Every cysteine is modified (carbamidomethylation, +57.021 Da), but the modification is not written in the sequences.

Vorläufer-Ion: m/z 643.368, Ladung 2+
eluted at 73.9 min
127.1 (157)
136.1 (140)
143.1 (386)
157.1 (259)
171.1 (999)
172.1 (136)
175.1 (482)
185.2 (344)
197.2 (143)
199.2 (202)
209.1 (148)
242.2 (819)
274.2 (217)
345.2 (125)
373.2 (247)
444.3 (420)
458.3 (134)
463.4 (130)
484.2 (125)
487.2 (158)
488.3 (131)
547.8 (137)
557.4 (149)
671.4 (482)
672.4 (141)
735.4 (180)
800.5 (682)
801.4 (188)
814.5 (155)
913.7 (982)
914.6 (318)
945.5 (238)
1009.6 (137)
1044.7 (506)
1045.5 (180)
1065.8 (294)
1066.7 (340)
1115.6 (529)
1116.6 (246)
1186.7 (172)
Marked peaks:
| m/z | ion |
|---|---|
| 175.1 | y1 +R |
| 274.2 | y2 +V |
| 444.3 | y4 +AV |
| 557.4 | y5 +L |
| 671.4 | y6 +N |
| 800.5 | y7 +E |
| 913.7 | y8 +L |
| 1044.7 | y9 +M |
| 1115.6 | y10 +A |
| 1186.7 | y11 +A |
| 171.1 | b2 +VA |
| 242.2 | b3 +A |
| 157.1 | y1-H2O |
| 143.1 | a2 |
| 345.2 | a4 |
| 458.3 | a5 |
| 373.2 | b4 or y3 |
| 672.4 | y6 M+1 |
| 801.4 | y7 M+1 |
| 914.6 | y8 M+1 |
| 1045.5 | y9 M+1 |
| 1116.6 | y10 M+1 |
Best hit: VAAMLENLAVVR, 99%
PTMs: none
Intensity explained: 72%
From protein: RsbW protein (MSMEG_1803, A0QTD7)
Residues: 16-27
Order taken from the database: A9-V10

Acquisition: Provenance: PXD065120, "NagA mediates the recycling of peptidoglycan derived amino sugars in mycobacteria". Taxonomy: Mycolicibacterium smegmatis. The sample: material: whole cells; medium: Middlebrook 7H9; time: mid-exponential phase (OD600 0.8); genotype: wild type. Protease: trypsin. Spectrometer: Orbitrap Fusion. Fragment tolerance: 0.5 m/z.